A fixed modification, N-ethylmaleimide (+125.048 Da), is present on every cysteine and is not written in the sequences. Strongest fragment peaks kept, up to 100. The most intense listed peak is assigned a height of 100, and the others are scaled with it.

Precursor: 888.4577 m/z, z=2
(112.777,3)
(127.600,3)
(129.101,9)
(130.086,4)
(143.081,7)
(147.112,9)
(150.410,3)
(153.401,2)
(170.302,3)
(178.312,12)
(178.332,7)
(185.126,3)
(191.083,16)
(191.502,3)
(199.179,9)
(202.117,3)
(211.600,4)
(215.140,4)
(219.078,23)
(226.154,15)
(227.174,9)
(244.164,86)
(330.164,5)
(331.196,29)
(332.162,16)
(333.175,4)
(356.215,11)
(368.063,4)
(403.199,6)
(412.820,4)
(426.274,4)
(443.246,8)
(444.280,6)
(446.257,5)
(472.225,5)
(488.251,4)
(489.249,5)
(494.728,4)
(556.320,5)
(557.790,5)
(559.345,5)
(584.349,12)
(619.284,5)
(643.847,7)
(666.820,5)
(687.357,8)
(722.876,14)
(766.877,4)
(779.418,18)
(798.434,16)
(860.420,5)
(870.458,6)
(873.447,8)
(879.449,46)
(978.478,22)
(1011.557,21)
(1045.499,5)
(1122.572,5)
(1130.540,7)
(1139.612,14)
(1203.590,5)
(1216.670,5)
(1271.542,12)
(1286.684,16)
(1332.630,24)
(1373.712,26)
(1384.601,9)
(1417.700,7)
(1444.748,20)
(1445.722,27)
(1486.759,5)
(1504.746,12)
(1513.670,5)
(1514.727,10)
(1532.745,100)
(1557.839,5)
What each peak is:
ion	m/z
b14	1532.745
y2	244.164
parent-H2O++	879.449
y3	331.196
b13	1445.722
y12	1373.712
b12	1332.630
b2	219.078
b9	978.478
y9	1011.557
y13	1444.748
y14++	779.418
y11	1286.684
y7	798.434
b3	332.162
a2	191.083
y2-H2O	226.154
y13++	722.876
y10	1139.612
a14	1504.746
b14-H2O	1514.727
y1	147.112
y1-H2O	129.101
y12++	687.357
y11++	643.847
b4	403.199
y4	444.280
y10-NH3	1122.572
b5-H2O	472.225
y14	1557.839
b12++	666.820
ELS internal	330.164
b11	1203.590
b6-H2O	619.284
y1-NH3	130.086
b14++	766.877
y4-H2O	426.274
LA internal	185.126
Candidate sequences: {"SMLASFQGRPQELSPK": "firm, 99%"}
Modifications: none
Formula: C77H126N22O24S
Calculated monoisotopic mass: 1774.9036 Da
Error: -1.6 ppm
Matched intensity: 75%
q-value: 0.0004

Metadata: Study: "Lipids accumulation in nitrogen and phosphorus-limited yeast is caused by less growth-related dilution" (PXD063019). Species in the dataset: Yarrowia lipolytica and Rhodotorula toruloides. Experimental condition: strain: IFO0880; material: cells; method: label-free data-dependent acquisition, Orbitrap Fusion Lumos. The digesting enzyme was trypsin. The method of fragmentation was HCD.